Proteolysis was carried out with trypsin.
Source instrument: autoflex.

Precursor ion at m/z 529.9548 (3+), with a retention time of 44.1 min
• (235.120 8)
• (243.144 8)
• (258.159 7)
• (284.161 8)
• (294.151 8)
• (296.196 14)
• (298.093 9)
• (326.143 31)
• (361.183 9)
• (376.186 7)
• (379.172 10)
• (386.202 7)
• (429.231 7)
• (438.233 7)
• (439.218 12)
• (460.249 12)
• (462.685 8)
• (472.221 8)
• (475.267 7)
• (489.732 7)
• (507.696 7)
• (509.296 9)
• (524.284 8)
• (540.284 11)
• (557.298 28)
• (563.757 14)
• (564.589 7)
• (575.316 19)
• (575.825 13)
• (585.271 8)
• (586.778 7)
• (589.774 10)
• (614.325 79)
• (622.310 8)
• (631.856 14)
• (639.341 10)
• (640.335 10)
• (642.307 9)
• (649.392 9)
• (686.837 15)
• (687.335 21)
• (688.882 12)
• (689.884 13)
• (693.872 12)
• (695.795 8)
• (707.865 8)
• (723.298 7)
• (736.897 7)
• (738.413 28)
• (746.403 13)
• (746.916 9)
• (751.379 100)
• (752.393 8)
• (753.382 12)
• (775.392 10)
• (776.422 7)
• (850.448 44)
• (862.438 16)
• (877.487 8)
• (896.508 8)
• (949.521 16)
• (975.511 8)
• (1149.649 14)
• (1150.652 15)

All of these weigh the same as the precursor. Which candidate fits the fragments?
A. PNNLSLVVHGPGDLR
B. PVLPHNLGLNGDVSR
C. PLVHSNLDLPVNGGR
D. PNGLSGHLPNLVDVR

Which one? A, PNNLSLVVHGPGDLR.

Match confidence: 0.99
Ion assignments: 326.14 (b(3)), 386.20 (y(3)-NH3), 460.25 (y(4)), 475.27 (y(9)(2+)), 524.28 (parent-NH3(3+)), 540.28 (y(5)-NH3), 557.30 (y(5)), 575.32 (y(11)(2+)), 614.33 (y(6)), 622.31 (b(6)-NH3), 631.86 (y(12)(2+)), 639.34 (b(6)), 642.31 (b(13)-NH3(2+)), 688.88 (y(13)(2+)), 736.90 (y(14)-H2O(2+)), 738.41 (b(7)), 751.38 (y(7)), 850.45 (y(8)), 949.52 (y(9)), 1149.65 (y(11)), 1150.65 (y(11) M+1)